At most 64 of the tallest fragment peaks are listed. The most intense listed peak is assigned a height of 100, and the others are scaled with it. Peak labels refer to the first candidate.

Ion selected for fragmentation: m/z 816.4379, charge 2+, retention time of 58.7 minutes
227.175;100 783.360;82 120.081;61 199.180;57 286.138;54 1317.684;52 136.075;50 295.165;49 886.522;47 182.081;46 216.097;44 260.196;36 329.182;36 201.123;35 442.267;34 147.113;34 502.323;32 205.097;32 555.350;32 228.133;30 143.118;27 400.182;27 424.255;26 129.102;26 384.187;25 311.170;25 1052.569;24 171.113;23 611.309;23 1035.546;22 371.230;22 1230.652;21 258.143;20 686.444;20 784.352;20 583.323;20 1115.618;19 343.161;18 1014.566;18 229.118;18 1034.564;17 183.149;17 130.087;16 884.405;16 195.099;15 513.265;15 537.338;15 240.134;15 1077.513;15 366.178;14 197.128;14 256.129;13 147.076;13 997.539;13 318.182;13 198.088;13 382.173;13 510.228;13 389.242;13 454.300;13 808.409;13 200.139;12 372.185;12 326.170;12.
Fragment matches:
y1 +Y 182.081
y2 +L 295.165
y11 1077.513
b2 +IL 227.175
b4 +IN 454.300
b5 +T 555.350
b11 1052.569
b5-H2O 537.338
b11-H2O 1034.564
b11-NH3 1035.546
a2 199.180
GGI internal 228.133
PAS internal 256.129
IGD internal 286.138
INT-H2O internal 311.170
INT internal 329.182
GIGD internal 343.161
NTPA internal 384.187
LINT internal 442.267
immonium Y 136.075
Proposed peptide: ILINTPASQGGIGDLY (strong, 90%)
Molecular formula: C73H118N18O24; Calculated mass: 1630.8566 Da; Precursor error: +2.8 ppm; Matched intensity: 39%; Bond coverage: 6 of 15; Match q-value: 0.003; Observed mass: 1630.861 Da; Specificity: one end was not made by the enzyme; Order not fixed by the main ion series: I3-N4, P6-G11, I12-D14

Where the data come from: Cleavage enzyme: trypsin. How were the spectra acquired? On Q Exactive, using HCD.